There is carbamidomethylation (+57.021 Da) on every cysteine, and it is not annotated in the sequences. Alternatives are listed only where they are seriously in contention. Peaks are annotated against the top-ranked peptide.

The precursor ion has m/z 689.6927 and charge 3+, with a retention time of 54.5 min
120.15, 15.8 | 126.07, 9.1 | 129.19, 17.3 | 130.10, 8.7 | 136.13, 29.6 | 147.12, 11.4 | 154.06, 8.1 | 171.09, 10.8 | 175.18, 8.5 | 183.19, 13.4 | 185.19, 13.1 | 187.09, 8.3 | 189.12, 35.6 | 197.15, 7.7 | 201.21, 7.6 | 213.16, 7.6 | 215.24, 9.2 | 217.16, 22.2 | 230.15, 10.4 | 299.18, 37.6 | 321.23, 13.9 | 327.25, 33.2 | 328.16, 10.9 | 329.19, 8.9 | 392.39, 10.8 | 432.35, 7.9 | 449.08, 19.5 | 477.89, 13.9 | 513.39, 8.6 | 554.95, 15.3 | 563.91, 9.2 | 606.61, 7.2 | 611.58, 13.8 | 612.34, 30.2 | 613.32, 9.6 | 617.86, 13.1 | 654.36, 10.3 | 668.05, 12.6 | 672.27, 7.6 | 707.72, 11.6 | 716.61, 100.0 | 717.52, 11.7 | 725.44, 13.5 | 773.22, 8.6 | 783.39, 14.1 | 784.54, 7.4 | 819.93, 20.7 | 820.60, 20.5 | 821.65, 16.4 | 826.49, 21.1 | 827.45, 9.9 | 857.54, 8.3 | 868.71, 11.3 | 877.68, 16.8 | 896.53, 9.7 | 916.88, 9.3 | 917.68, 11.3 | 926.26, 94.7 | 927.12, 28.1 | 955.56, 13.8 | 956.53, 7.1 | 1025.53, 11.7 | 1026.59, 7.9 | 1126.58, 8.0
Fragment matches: y1 at 175.18 | y7 at 857.54 | y12++ at 668.05 | y13++ at 716.61 | y14++ at 773.22 | b2 at 327.25 | y5-NH3 at 612.34 | y6-H2O at 725.44 | y8-NH3 at 955.56 | a2 at 299.18 | imm. F at 120.15 | imm. Y at 136.13 | y5-NH3 isotope at 613.32 | y8-NH3 isotope at 956.53
Potential peptides:
1) YYVPLPGASFDNNKLNVR - probable
Modified residues: none; Elemental formula: C95H143N25O27; Precursor mass error: -1.1 ppm; Matched intensity: 32%; Bonds covered: 6 of 17; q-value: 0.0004; From protein: beta-N-acetylhexosaminidase (A0A913XA06); Organism: Exaiptasia diaphana; Neutral mass: 2066.056 Da

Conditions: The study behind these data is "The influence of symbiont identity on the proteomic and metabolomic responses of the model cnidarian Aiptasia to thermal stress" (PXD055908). The sample comes from Exaiptasia diaphana. Conditions of this sample: material: host tissue fraction (symbionts removed). The enzyme used for digestion was trypsin. Recorded with HCD fragmentation (instrument: Orbitrap Fusion Lumos). MS2 resolution: low (0.5 m/z tolerance).